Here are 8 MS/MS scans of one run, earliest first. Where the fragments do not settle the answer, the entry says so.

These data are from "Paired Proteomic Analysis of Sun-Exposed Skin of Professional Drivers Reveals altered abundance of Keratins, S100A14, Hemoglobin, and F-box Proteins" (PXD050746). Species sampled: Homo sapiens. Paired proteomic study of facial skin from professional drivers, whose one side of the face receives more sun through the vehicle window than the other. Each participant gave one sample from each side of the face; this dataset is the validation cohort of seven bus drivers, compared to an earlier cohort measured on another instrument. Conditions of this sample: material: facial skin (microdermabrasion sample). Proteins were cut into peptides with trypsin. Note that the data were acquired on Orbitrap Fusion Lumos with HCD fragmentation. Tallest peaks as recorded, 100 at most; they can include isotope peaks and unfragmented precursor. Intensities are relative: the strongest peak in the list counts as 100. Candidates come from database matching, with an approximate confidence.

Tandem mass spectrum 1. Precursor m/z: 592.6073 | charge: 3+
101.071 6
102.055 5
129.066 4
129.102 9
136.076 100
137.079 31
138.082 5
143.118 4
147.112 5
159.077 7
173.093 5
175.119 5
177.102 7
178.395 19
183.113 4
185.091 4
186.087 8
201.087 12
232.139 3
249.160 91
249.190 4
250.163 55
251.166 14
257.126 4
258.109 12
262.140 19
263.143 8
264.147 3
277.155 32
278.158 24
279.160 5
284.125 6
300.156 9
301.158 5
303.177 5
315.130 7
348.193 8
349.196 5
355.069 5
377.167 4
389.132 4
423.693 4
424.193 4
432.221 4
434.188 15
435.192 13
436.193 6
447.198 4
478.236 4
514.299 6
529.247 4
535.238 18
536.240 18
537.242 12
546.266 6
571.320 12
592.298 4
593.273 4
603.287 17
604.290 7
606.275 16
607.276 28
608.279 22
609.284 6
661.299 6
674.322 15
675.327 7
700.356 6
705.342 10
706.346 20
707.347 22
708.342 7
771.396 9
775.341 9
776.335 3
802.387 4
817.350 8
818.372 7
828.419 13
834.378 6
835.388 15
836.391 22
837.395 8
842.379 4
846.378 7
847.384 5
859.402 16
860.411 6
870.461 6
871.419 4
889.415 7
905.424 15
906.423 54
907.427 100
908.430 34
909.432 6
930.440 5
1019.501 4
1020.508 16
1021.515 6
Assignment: [Carbamidomethyl]-FGQGVDNAAGQAGNEAGR (prob. 35%)
Annotated peaks: 603.287 y6, 859.402 y9, 674.322 y7, 775.341 b7, 177.102 a1, 846.378 b8, 675.327 y7 isotope, 604.290 y6 isotope, 860.411 y9 isotope, 661.299 b6, 101.071 imm(Q), 546.266 b5, 303.177 y3, 847.384 b8 isotope, 102.055 imm(E), 175.119 y1, 930.440 y10, 802.387 y8, 842.379 y9-NH3, 447.198 b4, 432.221 y4, 529.247 b5-NH3, 232.139 y2

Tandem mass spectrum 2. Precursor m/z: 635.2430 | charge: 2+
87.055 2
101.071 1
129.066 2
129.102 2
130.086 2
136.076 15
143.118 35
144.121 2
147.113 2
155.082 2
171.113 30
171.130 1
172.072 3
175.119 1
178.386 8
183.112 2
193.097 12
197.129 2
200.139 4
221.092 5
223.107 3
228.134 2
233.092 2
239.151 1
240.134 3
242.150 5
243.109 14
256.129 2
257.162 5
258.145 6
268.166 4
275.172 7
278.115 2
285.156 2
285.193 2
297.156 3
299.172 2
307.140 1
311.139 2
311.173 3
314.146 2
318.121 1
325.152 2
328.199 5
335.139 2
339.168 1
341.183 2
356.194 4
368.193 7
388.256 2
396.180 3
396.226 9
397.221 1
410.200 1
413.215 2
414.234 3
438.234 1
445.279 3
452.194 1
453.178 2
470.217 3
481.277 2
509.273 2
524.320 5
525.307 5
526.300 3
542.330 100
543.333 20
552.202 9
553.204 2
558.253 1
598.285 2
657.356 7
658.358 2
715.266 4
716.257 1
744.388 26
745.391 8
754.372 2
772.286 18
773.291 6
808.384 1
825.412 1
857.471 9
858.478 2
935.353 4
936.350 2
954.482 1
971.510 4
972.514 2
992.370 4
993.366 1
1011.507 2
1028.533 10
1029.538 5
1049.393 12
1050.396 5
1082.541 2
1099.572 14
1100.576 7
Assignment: GYGGYGYGC[Carbamidomethyl]C[Carbamidomethyl]R (prob. 99%)
PTMs: carbamidomethylation on C9 and carbamidomethylation on C10 | Theoretical neutral mass: 1268.4703 Da | Mass error: +0.9 ppm | Cleavages seen: 7 of 10 | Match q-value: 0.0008 | Taxon: Homo sapiens
Annotated peaks: 772.286 y6, 136.076 imm(Y), 193.097 a2, 1049.393 y9, 552.202 y4, 773.291 y6 isotope, 1050.396 y9 isotope, 221.092 b2, 715.266 y5, 992.370 y8, 335.139 b4, 278.115 b3, 553.204 y4 isotope, 318.121 y2-NH3, 175.119 y1, 993.366 y8 isotope, 307.140 a4

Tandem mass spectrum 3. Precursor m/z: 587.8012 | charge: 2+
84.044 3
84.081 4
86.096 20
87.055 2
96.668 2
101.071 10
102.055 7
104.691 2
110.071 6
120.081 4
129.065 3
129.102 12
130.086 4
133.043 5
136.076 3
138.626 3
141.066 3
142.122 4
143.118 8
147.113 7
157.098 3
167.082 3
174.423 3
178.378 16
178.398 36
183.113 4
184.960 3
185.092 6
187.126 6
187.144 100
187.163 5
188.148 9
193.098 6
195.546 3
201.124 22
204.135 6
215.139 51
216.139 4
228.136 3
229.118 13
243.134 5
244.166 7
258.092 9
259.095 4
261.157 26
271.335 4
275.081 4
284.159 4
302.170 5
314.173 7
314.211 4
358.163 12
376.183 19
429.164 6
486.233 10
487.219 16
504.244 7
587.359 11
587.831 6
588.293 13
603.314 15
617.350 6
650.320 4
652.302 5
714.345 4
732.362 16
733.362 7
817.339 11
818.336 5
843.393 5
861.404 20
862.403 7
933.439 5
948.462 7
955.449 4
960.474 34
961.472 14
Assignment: TIVEEVQD[Carbamidomethyl]GK (prob. 50%)
Annotated peaks: 187.144 a2, 215.139 b2, 960.474 y8, 201.124 VE-CO internal, 861.404 y7, 86.096 imm(L/I), 376.183 y3, 487.219 y4-NH3, 732.362 y6, 603.314 y5, 961.472 y8 isotope, 229.118 VE internal, 358.163 y6-NH3 2+, 129.102 y1-H2O, 101.071 imm(Q), 486.233 y4-H2O, 188.148 a2 isotope, 102.055 imm(E), 147.113 y1, 733.362 y6 isotope, 504.244 y4, 862.403 y7 isotope, 204.135 y2, 843.393 y7-H2O, 259.095 EE internal, 314.211 b3, 714.345 y6-H2O, 84.081 imm(K-NH3), 130.086 y1-NH3, 228.136 VQ internal, 84.044 imm(E-H2O)

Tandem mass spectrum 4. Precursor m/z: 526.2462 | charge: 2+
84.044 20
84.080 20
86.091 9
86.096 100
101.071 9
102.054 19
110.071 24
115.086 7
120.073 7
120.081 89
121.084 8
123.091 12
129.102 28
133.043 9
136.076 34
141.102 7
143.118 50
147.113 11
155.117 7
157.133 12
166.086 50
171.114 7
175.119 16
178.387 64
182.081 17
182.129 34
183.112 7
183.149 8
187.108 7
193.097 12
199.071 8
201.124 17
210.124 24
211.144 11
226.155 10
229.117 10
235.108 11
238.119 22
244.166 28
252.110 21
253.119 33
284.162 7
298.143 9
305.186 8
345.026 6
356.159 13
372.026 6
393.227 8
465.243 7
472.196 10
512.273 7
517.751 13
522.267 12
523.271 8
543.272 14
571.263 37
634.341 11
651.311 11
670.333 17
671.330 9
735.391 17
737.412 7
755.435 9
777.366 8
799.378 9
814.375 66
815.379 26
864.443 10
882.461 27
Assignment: HNYGVVESF (prob. 99%)
PTMs: none | Theoretical neutral mass: 1050.4771 Da | Mass error: +0.7 ppm | Cleavages seen: 6 of 8 | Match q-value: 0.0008 | Taxon: Homo sapiens
Annotated peaks: 120.081 imm(F), 166.086 y1, 571.263 b5, 136.076 imm(Y), 253.119 y2, 110.071 imm(H), 252.110 b2, 84.044 imm(E-H2O), 102.054 imm(E), 670.333 b6, 543.272 a5, 235.108 y2-H2O, 472.196 b4, 671.330 b6 isotope, 799.378 b7, 121.084 imm(F) isotope

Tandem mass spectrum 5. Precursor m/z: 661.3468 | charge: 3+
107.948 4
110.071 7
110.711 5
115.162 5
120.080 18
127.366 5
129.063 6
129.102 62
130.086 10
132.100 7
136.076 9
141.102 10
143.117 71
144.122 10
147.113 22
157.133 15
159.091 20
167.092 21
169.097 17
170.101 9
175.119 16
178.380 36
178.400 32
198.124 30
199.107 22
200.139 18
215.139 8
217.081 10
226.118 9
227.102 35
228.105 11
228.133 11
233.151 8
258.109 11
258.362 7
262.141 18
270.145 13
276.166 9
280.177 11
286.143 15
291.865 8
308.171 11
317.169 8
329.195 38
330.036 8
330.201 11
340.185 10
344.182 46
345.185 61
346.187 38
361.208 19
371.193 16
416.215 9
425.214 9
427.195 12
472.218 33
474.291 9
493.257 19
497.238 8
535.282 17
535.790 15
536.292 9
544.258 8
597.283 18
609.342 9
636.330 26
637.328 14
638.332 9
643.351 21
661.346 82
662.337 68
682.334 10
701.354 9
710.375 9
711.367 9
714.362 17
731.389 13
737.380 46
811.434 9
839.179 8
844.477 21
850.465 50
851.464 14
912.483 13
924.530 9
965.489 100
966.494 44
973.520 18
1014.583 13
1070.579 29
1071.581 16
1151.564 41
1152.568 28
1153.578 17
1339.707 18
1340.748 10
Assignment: GGLSEAKPATPEIQEIVDK (prob. 90%)
PTMs: none | Theoretical neutral mass: 1981.0368 Da | Mass error: -9.2 ppm | Cleavages seen: 11 of 18 | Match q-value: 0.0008 | Taxon: Homo sapiens
Annotated peaks: 129.102 y1-H2O, 344.182 y3-NH3, 1070.579 y9, 147.113 y1, 844.477 y7, 643.351 b7, 361.208 y3, 973.520 y8, 1339.707 y12, 262.141 y2, 200.139 a3, 714.362 y6-NH3, 1071.581 y9 isotope, 371.193 EIQ internal, 912.483 b10, 270.145 PAT internal, 731.389 y6, 228.133 b3, 340.185 PEI internal, 130.086 y1-NH3, 416.215 SEAK internal, 710.375 PEIQEI internal, 474.291 y4, 811.434 b9, 497.238 b6-H2O

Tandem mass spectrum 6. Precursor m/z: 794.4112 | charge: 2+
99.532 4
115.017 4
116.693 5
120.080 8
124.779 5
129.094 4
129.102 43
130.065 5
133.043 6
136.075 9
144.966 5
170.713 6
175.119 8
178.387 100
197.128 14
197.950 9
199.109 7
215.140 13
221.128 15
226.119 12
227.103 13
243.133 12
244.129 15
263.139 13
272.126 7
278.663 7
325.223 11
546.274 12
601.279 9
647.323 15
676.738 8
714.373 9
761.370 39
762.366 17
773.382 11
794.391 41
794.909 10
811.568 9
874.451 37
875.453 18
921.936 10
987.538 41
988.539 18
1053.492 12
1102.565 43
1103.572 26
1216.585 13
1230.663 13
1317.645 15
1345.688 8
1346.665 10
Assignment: IEDKDLINTANWR (prob. 99%)
PTMs: none | Theoretical neutral mass: 1586.8053 Da | Mass error: +1.6 ppm | Cleavages seen: 9 of 12 | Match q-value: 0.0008 | Taxon: Homo sapiens
Annotated peaks: 1102.565 y9, 987.538 y8, 761.370 y6, 874.451 y7, 1103.572 y9 isotope, 988.539 y8 isotope, 875.453 y7 isotope, 647.323 y5, 1230.663 y10, 215.140 a2, 546.274 y4, 243.133 b2, 601.279 b5, 714.373 b6, 1345.688 y11, 175.119 y1

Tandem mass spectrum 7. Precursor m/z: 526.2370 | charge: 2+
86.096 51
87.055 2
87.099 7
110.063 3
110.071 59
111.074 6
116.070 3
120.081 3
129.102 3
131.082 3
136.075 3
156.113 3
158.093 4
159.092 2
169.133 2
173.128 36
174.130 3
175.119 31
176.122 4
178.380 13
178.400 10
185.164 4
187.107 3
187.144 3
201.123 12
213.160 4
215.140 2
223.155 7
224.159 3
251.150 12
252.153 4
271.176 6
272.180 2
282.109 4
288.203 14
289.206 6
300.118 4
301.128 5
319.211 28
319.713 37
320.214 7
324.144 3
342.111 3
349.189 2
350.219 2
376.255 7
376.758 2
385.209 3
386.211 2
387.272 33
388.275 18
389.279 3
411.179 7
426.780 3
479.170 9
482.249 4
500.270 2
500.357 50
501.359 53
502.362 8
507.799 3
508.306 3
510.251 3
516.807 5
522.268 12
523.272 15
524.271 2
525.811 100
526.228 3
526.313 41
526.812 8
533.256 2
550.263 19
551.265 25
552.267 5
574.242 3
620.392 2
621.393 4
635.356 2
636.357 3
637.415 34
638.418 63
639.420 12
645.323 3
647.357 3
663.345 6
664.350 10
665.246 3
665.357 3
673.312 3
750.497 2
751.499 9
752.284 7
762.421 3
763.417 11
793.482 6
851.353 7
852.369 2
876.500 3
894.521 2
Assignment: SLVSWHYC[Carbamidomethyl] (prob. 80%)
Annotated peaks: 110.071 imm(H), 86.096 imm(L/I), 173.128 a2, 201.123 b2, 479.170 y3, 752.284 y5, 411.179 SWH internal, 87.099 imm(L/I) isotope, 851.353 y6, 111.074 imm(H) isotope, 136.075 imm(Y), 174.130 a2 isotope, 342.111 y2, 574.242 SWHY internal, 665.246 y4, 159.092 imm(W)

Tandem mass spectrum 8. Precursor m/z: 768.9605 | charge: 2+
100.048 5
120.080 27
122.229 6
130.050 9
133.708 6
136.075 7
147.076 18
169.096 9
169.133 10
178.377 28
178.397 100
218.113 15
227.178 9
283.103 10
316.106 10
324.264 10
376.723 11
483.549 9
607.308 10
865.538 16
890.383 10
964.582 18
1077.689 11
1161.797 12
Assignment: GVLRPGTALVLLEAQ (prob. 90%)
PTMs: none | Theoretical neutral mass: 1535.9035 Da | Mass error: +1.9 ppm | Cleavages seen: 6 of 14 | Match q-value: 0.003 | Taxon: Homo sapiens
Annotated peaks: 964.582 b10, 147.076 y1, 865.538 b9, 218.113 y2, 1077.689 b11, 376.723 b8 2+, 130.050 y1-NH3